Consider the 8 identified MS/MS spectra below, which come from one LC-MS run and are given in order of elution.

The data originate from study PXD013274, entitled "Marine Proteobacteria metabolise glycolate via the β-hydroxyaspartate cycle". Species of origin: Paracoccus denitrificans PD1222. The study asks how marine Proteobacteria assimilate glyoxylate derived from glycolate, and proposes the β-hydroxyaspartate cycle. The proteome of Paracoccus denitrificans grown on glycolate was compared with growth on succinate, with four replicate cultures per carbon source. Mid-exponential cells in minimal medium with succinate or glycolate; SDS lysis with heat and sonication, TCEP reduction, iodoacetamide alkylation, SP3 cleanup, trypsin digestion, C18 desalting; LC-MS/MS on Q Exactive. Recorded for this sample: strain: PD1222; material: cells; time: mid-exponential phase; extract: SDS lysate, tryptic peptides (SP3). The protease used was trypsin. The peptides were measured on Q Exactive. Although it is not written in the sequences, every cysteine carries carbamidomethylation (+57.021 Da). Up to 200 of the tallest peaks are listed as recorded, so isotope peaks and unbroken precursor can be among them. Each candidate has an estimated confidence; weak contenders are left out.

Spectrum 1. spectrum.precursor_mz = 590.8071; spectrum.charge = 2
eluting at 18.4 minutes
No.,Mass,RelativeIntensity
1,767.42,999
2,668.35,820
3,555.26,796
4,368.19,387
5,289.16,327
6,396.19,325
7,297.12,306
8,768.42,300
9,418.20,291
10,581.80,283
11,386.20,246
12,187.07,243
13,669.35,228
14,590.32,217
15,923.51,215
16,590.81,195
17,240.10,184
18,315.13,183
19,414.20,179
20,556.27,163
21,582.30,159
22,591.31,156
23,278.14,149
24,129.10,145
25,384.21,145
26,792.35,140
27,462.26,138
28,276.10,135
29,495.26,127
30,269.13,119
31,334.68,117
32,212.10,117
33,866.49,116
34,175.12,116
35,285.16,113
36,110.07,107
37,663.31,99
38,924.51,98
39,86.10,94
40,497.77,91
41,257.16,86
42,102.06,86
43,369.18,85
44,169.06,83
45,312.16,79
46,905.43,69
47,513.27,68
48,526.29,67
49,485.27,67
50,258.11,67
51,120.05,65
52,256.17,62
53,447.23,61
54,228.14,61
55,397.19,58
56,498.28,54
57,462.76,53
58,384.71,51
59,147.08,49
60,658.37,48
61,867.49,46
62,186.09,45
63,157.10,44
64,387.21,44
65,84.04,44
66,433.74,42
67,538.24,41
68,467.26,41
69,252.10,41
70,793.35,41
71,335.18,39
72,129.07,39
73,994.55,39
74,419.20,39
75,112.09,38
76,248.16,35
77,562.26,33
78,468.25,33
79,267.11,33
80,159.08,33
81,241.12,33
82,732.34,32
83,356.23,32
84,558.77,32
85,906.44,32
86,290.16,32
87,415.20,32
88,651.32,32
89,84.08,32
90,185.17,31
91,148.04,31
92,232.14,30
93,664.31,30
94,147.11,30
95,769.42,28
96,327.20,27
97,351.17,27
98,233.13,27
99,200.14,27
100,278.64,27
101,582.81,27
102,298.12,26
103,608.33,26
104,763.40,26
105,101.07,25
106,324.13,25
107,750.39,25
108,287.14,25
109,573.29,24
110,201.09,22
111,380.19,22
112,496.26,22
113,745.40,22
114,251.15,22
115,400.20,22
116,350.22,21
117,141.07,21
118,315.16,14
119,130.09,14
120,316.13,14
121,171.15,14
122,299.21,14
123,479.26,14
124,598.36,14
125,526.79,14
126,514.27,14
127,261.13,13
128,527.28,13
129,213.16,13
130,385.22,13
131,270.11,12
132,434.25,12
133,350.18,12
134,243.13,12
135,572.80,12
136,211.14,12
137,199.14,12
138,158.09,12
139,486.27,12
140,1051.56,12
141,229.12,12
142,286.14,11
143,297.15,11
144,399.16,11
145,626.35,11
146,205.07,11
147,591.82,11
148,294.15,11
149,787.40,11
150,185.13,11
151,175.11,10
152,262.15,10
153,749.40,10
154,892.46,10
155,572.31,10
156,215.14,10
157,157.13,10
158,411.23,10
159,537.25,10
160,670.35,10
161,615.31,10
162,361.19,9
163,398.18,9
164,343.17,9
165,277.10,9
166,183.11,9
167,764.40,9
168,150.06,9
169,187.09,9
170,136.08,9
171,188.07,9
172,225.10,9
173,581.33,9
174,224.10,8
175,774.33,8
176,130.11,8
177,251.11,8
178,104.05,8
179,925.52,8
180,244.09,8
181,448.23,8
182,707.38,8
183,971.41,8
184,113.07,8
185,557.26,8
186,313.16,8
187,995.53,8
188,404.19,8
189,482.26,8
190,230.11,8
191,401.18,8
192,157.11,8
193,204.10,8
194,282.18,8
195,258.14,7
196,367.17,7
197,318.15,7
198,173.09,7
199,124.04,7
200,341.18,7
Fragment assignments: 175.12 [y1 +R], 232.14 [y2 +G], 289.16 [y3 +G], 418.20 [y4 +E], 555.26 [y5 +H], 668.35 [y6 +I], 334.68 [y6 2+], 767.42 [y7 +V], 384.21 [y7 2+], 866.49 [y8 +V], 433.74 [y8 2+], 923.51 [y9 +G], 462.26 [y9 2+], 994.55 [y10 +A], 497.77 [y10 2+], 1051.56 [y11 +G], 526.29 [y11 2+], 187.07 [b2 +EG], 258.11 [b3 +A], 315.13 [b4 +G], 414.20 [b5 +V], 513.27 [b6 +V], 626.35 [b7 +I], 763.40 [b8 +H], 892.46 [b9 +E], 157.11 [y1-H2O], 158.09 [y1-NH3], 400.20 [y4-H2O], 401.18 [y4-NH3], 537.25 [y5-H2O], 538.24 [y5-NH3], 651.32 [y6-NH3], 749.40 [y7-H2O], 750.39 [y7-NH3], 169.06 [b2-H2O], 240.10 [b3-H2O], 297.12 [b4-H2O], 396.19 [b5-H2O], 495.26 [b6-H2O], 745.40 [b8-H2O], 102.06 [a1], 159.08 [a2], 230.11 [a3], 287.14 [a4], 386.20 [a5], 485.27 [a6], 581.80 [precursor-H2O 2+], 590.81 [precursor 2+], 101.07 [GA-CO internal], 129.07 [GA internal], 129.10 [GV-CO internal], 157.10 [GV internal], 171.15 [VV-CO internal], 185.17 [VI-CO internal], 186.09 [GAG internal], 199.14 [VV internal], 213.16 [VI internal], 228.14 [AGV internal], 244.09 [EGG internal], 251.15 [IH internal], 256.17 [GVV internal], 267.11 [HE internal], 285.16 [GAGV internal], 324.13 [HEG internal], 327.20 [AGVV internal], 350.22 [VIH internal], 380.19 [IHE internal], 479.26 [VIHE internal], 84.04 [imm. E-H2O], 86.10 [imm. L/I], 110.07 [imm. H], 112.09 [imm. R-NH3], 130.11 [GV-CO internal iso1], 188.07 [b2 iso1], 290.16 [y3 iso1], 298.12 [b4-H2O iso1], 316.13 [b4 iso1], 335.18 [y6 2+ iso1], 384.71 [y7 2+ iso1], 387.21 [a5 iso1], 397.19 [b5-H2O iso1], 415.20 [b5 iso1], 419.20 [y4 iso1], 434.25 [y8 2+ iso1], 462.76 [y9 2+ iso1], 496.26 [b6-H2O iso1], 498.28 [y10 2+ iso1], 514.27 [b6 iso1], 526.79 [y11 2+ iso1], 556.27 [y5 iso1], 582.30 [precursor-H2O 2+ iso1], 582.81 [precursor-H2O 2+ iso2], 591.31 [precursor 2+ iso1], 669.35 [y6 iso1], 670.35 [y6 iso2], 764.40 [b8 iso1], 768.42 [y7 iso1], 769.42 [y7 iso2], 867.49 [y8 iso1], 924.51 [y9 iso1]
Rank 1: EGAGVVIHEGGR
Conf.: near certain
Elemental formula: C49H81N17O17
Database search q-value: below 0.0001
Measured neutral mass: 1179.600 Da

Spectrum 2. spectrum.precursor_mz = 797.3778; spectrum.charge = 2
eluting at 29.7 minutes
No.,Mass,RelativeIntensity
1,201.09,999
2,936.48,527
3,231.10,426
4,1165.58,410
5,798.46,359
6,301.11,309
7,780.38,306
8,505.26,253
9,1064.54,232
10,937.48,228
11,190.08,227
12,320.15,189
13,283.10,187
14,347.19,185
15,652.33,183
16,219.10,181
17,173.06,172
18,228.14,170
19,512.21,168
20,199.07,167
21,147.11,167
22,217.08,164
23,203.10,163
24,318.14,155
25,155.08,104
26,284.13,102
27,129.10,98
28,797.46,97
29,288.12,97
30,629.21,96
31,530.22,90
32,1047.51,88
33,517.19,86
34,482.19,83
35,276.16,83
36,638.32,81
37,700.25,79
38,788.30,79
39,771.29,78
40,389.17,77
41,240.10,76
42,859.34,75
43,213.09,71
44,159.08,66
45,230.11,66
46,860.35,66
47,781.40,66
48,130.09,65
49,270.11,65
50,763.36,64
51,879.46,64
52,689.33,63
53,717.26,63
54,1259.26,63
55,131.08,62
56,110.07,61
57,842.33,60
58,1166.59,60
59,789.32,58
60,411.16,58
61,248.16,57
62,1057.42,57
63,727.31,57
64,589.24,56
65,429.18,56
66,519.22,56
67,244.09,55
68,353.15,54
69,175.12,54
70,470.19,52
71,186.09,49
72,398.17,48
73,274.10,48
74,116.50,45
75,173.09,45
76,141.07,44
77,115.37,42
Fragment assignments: 147.11 [y1 +K], 276.16 [y2 +E], 347.19 [y3 +A], 505.26 [y5 +SA], 652.33 [y6 +F], 780.38 [y7 +Q], 879.46 [y8 +V], 936.48 [y9 +G], 1064.54 [y10 +Q], 1165.58 [y11 +T], 173.06 [b2 +DG], 301.11 [b3 +Q], 429.18 [b4 +Q], 530.22 [b5 +T], 129.10 [y1-H2O], 130.09 [y1-NH3], 763.36 [y7-NH3], 1047.51 [y10-NH3], 638.32 [y12-H2O 2+], 283.10 [b3-H2O], 411.16 [b4-H2O], 512.21 [b5-H2O], 173.09 [AE-CO internal], 186.09 [GQ internal], 201.09 [AE internal], 228.14 [VQ internal], 230.11 [QT internal], 937.48 [y9 iso1], 1166.59 [y11 iso1]
Rank 1: DGQQTQGVQFSAAEK
Conf.: near certain
Elemental formula: C66H104N20O26
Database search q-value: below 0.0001
Measured neutral mass: 1592.741 Da
Probably co-isolated: SADNEEAAAESEATEA, 2+, precursor 797.82. Ions: 159.08 [b2], 219.10 [y2], 274.10 [b3], 320.15 [y3], 517.19 [b5], 788.30 [b8], 859.34 [b9]

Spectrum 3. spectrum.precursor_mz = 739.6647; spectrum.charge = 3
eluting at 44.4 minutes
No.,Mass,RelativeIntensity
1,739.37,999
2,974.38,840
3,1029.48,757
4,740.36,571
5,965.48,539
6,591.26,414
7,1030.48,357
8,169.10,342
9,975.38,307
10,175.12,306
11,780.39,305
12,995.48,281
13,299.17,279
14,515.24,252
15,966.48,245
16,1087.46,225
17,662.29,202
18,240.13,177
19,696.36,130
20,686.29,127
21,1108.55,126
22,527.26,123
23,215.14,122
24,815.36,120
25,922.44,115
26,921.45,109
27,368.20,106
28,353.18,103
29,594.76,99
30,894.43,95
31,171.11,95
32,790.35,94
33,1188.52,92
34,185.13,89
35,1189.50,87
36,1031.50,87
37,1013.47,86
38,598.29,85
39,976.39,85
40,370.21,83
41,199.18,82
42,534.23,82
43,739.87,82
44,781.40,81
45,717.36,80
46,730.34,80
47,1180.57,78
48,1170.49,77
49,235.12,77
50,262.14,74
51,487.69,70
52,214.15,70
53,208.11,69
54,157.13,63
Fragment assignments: 175.12 [y1 +R], 534.23 [y4 +PM[Oxidation]D], 591.26 [y5 +G], 662.29 [y6 +A], 790.35 [y7 +Q], 1029.48 [y10 +PAA], 515.24 [y10 2+], 686.29 [b7], 974.38 [b10 +CGA], 487.69 [b10 2+], 1087.46 [b11 +I], 1188.52 [b12 +T], 594.76 [b12 2+], 527.26 [y5-CH4SO], 598.29 [y6-CH4SO], 965.48 [y10-CH4SO], 157.13 [AI-CO internal], 169.10 [PA internal], 185.13 [AI internal], 215.14 [IT internal], 240.13 [PAA internal], 368.20 [PAAQ internal], 966.48 [y10-CH4SO iso1], 975.38 [b10 iso1], 976.39 [b10 iso2], 1030.48 [y10 iso1]
Rank 1: GFDHSAACGAITPAAQAGPM[Oxidation]DR
Conf.: very likely
Elemental formula: C91H141N29O32S2
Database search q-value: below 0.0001
Measured neutral mass: 2215.972 Da

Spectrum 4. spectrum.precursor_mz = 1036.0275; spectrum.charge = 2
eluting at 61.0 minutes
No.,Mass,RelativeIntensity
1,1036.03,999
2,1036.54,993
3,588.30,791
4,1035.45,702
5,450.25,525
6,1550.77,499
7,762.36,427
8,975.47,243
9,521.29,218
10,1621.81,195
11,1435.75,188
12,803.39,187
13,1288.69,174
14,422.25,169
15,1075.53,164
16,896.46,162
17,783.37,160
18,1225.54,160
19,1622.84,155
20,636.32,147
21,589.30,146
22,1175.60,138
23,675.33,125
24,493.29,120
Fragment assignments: 588.30 [y5], 675.33 [y6 +S], 762.36 [y7 +S], 975.47 [y9 +NV], 1175.60 [y11 +TV], 1288.69 [y12 +L], 1435.75 [y13 +F], 1550.77 [y14 +D], 1621.81 [y15 +A], 450.25 [b5], 521.29 [b6 +A], 636.32 [b7 +D], 783.37 [b8 +F], 896.46 [b9 +L], 422.25 [a5], 493.29 [a6], 1036.03 [precursor 2+], 589.30 [y5 iso1]
Rank 1: IAGAHADFLTVNVSSPNTEK
Conf.: very likely
Elemental formula: C90H143N25O31
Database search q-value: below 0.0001
Measured neutral mass: 2070.040 Da

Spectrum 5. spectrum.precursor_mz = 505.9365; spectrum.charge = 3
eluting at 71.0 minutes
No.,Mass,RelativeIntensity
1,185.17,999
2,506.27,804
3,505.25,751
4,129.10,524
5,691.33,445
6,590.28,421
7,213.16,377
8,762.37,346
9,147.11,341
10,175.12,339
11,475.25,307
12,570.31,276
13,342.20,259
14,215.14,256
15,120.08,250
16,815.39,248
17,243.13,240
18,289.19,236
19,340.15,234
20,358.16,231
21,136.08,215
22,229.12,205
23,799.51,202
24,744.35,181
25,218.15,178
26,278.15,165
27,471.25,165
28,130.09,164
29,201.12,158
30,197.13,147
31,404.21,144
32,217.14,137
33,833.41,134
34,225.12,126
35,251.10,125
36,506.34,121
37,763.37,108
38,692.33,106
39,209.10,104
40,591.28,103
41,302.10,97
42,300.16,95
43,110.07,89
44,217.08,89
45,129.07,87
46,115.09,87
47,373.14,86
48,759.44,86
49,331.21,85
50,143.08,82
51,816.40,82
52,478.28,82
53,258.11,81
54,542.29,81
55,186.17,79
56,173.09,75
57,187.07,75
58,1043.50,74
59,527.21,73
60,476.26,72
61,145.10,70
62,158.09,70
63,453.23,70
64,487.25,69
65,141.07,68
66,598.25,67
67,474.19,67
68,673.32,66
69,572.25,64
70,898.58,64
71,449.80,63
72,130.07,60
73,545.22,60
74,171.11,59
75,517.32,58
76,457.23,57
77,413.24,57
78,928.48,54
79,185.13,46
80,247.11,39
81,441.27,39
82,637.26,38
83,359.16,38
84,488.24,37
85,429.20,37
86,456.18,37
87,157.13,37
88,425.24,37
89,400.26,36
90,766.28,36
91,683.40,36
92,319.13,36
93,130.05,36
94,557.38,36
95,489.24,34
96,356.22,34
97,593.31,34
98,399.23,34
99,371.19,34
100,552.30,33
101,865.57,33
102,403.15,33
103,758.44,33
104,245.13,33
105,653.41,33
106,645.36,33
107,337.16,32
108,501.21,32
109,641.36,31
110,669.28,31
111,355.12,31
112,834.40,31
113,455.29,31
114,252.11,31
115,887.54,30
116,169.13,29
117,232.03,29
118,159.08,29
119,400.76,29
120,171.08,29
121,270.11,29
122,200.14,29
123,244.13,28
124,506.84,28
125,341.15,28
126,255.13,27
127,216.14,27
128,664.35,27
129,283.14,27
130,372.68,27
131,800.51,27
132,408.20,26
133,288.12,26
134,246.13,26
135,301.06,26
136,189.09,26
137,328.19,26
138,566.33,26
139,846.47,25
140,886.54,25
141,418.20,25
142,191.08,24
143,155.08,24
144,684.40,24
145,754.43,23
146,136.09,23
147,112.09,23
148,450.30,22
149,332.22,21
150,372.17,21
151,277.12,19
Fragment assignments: 147.11 [y1 +K], 218.15 [y2 +A], 289.19 [y3 +A], 145.10 [y3 2+], 404.21 [y4 +D], 475.25 [y5 +A], 590.28 [y6 +D], 691.33 [y7 +T], 762.37 [y8 +A], 833.41 [y9 +A], 213.16 [b2 +VI], 342.20 [b3 +E], 455.29 [b4 +L], 570.31 [b5 +D], 683.40 [b6 +L], 754.43 [b7 +A], 129.10 [y1-H2O], 130.09 [y1-NH3], 200.14 [y2-H2O], 201.12 [y2-NH3], 673.32 [y7-H2O], 337.16 [y7-H2O 2+], 744.35 [y8-H2O], 372.68 [y8-H2O 2+], 815.39 [y9-H2O], 408.20 [y9-H2O 2+], 928.48 [y10-H2O], 1043.50 [y11-H2O], 552.30 [b5-H2O], 185.17 [a2], 115.09 [AA-CO internal], 143.08 [AA internal], 155.08 [AT-H2O internal], 159.08 [DA-CO internal], 173.09 [AT internal], 187.07 [DA internal], 189.09 [TD-CO internal], 215.14 [IE-CO internal], 217.08 [TD internal], 225.12 [IE-H2O internal], 229.12 [LD internal], 243.13 [IE internal], 258.11 [ADA internal], 270.11 [ATD-H2O internal], 288.12 [ATD internal], 300.16 [DLA internal], 302.10 [DAD internal], 340.15 [ELD-H2O internal], 356.22 [IEL internal], 358.16 [ELD internal], 359.16 [AATD internal], 371.19 [DLAA internal], 373.14 [DADA internal], 403.15 [TDAD internal], 413.24 [LDLA internal], 471.25 [IELD internal], 186.17 [a2 iso1], 216.14 [IE-CO internal iso1], 244.13 [IE internal iso1], 476.26 [y5 iso1], 591.28 [y6 iso1], 684.40 [b6 iso1], 692.33 [y7 iso1], 763.37 [y8 iso1], 816.40 [y9-H2O iso1]
Rank 1: VIELDLAATDADAAK
Conf.: near certain
Elemental formula: C65H110N16O25
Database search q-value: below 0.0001
Measured neutral mass: 1514.788 Da

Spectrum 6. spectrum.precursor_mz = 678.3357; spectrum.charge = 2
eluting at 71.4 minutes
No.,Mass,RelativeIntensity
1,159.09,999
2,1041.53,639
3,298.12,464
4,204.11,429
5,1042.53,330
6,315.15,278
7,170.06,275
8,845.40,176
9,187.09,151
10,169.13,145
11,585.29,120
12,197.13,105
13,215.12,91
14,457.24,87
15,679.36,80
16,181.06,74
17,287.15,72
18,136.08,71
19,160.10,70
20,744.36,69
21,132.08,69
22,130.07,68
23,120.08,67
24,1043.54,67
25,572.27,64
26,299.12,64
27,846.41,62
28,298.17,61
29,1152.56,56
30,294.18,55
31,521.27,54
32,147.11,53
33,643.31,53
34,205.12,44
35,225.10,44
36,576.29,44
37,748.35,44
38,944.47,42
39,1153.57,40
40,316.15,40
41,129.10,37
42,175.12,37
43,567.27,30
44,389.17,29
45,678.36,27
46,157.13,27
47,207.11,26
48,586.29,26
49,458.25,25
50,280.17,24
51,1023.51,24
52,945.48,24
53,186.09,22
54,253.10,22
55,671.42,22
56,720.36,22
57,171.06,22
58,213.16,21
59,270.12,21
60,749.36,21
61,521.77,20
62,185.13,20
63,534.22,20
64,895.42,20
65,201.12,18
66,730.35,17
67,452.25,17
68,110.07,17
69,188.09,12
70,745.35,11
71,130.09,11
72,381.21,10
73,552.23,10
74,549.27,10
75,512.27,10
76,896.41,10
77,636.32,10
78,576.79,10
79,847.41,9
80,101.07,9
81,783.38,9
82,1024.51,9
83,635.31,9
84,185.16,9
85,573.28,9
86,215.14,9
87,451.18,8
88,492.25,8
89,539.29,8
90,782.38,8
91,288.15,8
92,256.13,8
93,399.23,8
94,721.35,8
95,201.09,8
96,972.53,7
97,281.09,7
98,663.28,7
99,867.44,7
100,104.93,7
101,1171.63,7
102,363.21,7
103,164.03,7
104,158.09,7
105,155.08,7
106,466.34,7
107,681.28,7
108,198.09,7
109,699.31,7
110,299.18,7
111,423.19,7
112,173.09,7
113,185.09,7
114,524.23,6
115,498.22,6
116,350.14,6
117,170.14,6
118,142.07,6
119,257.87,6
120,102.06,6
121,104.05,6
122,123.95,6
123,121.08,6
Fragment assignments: 147.11 [y1 +K], 294.18 [y2 +F], 457.24 [y3 +Y], 572.27 [y4 +D], 643.31 [y5 +A], 744.36 [y6 +T], 845.40 [y7 +T], 944.47 [y8 +V], 1041.53 [y9 +P], 521.27 [y9 2+], 585.29 [y10 2+ +Q], 315.15 [b2 +WQ], 129.10 [y1-H2O], 130.09 [y1-NH3], 1023.51 [y9-H2O], 512.27 [y9-H2O 2+], 1152.56 [y10-NH3], 576.29 [y10-H2O 2+], 298.12 [b2-NH3], 287.15 [a2], 155.08 [TA-H2O internal], 169.13 [PV-CO internal], 173.09 [TA internal], 197.13 [PV internal], 201.12 [VT internal], 389.17 [TTAD internal], 399.23 [PVTT internal], 451.18 [TADY internal], 101.07 [imm. Q], 120.08 [imm. F], 136.08 [imm. Y], 159.09 [imm. W], 121.08 [imm. F iso1], 160.10 [imm. W iso1], 170.14 [PV-CO internal iso1], 288.15 [a2 iso1], 299.12 [b2-NH3 iso1], 316.15 [b2 iso1], 458.25 [y3 iso1], 521.77 [y9 2+ iso1], 573.28 [y4 iso1], 576.79 [y10-H2O 2+ iso1], 745.35 [y6 iso1], 846.41 [y7 iso1], 847.41 [y7 iso2], 945.48 [y8 iso1], 1042.53 [y9 iso1], 1043.54 [y9 iso2], 1153.57 [y10-NH3 iso1]
Rank 1: WQPVTTADYFK
Conf.: near certain
Elemental formula: C65H90N14O18
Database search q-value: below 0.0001
Measured neutral mass: 1354.657 Da

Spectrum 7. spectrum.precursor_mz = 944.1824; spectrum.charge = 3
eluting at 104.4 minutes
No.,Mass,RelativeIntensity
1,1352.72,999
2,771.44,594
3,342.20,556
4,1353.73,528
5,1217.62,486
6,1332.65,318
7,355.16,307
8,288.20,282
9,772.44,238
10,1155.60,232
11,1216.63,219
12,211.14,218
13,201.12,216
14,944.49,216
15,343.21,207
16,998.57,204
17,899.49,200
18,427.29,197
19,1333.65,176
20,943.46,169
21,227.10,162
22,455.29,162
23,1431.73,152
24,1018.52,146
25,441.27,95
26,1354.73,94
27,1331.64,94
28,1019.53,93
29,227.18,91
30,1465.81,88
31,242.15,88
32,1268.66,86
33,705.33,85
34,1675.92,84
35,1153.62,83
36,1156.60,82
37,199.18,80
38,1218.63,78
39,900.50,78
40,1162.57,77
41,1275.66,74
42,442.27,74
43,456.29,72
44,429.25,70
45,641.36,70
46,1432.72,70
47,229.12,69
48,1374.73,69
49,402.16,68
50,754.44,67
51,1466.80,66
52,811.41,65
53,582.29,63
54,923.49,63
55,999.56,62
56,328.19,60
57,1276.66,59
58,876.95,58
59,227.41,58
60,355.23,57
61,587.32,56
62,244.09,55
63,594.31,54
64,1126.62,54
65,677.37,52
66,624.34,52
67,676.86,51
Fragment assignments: 288.20 [y2 +LR], 771.44 [y7], 899.49 [y8 +Q], 998.57 [y9 +V], 1126.62 [y10 +Q], 1352.72 [y12 +PE], 676.86 [y12 2+], 1465.81 [y13 +L], 1675.92 [y15 +PI], 242.15 [b2 +QL], 355.23 [b3 +I], 641.36 [b7], 754.44 [b8 +I], 1155.60 [b12], 624.34 [b7-NH3], 342.20 [LDL internal], 355.16 [PEQ internal], 402.16 [SADQ internal], 582.29 [PEQVQ internal], 343.21 [LDL internal iso1], 900.50 [y8 iso1], 999.56 [y9 iso1], 1156.60 [b12 iso1], 1353.73 [y12 iso1], 1354.73 [y12 iso2], 1466.80 [y13 iso1]
Rank 1: QLIASGAISADQPILPEQVQPASLDLR
Conf.: very likely
Elemental formula: C124H208N34O41
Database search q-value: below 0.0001
Measured neutral mass: 2829.525 Da

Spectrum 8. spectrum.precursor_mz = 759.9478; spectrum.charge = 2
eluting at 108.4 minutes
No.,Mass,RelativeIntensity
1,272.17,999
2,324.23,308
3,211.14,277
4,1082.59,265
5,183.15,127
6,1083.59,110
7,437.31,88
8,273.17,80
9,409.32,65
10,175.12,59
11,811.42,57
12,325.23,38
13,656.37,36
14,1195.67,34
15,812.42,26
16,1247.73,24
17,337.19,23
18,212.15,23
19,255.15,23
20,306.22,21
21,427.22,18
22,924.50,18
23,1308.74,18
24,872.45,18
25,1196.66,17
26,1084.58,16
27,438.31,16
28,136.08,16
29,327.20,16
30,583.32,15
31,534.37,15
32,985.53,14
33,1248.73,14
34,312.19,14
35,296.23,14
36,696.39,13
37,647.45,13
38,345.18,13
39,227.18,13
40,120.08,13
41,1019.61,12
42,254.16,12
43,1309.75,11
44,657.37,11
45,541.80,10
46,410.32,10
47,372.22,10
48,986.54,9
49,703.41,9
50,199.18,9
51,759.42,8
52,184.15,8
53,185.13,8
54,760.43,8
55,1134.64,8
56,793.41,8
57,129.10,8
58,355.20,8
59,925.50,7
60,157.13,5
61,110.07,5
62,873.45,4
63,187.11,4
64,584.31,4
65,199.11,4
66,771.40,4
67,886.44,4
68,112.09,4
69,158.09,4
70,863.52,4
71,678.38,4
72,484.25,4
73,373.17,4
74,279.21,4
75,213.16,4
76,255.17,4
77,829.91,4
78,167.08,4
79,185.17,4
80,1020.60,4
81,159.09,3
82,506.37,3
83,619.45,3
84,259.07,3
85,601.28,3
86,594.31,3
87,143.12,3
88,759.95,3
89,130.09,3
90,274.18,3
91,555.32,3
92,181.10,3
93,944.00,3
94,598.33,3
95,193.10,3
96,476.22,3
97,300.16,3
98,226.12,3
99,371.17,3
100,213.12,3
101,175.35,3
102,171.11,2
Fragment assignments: 175.12 [y1 +R], 272.17 [y2 +P], 656.37 [y6], 771.40 [y7 +D], 872.45 [y8 +T], 985.53 [y9 +L], 1082.59 [y10 +P], 541.80 [y10 2+], 1195.67 [y11 +L], 598.33 [y11 2+], 1308.74 [y12 +I], 703.41 [y13 2+ +P], 211.14 [b2 +LP], 324.23 [b3 +I], 437.31 [b4 +L], 534.37 [b5 +P], 647.45 [b6 +L], 863.52 [b8 +TD], 1019.61 [b10 +GV], 1247.73 [b12 +ID], 158.09 [y1-NH3], 254.16 [y2-H2O], 255.15 [y2-NH3], 306.22 [b3-H2O], 183.15 [a2], 296.23 [a3], 409.32 [a4], 506.37 [a5], 619.45 [a6], 759.95 [precursor 2+], 185.17 [VI-CO internal], 199.18 [IL-CO internal], 213.16 [VI internal], 227.18 [IL internal], 312.19 [PLT internal], 373.17 [TDGV internal], 427.22 [PLTD internal], 112.09 [imm. R-NH3], 184.15 [a2 iso1], 212.15 [b2 iso1], 273.17 [y2 iso1], 274.18 [y2 iso2], 325.23 [b3 iso1], 410.32 [a4 iso1], 438.31 [b4 iso1], 657.37 [y6 iso1], 873.45 [y8 iso1], 986.54 [y9 iso1], 1020.60 [b10 iso1], 1083.59 [y10 iso1], 1196.66 [y11 iso1], 1248.73 [b12 iso1], 1309.75 [y12 iso1]
Rank 1: LPILPLTDGVIDPR
Conf.: near certain
Elemental formula: C70H119N17O20
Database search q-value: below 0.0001
Measured neutral mass: 1517.881 Da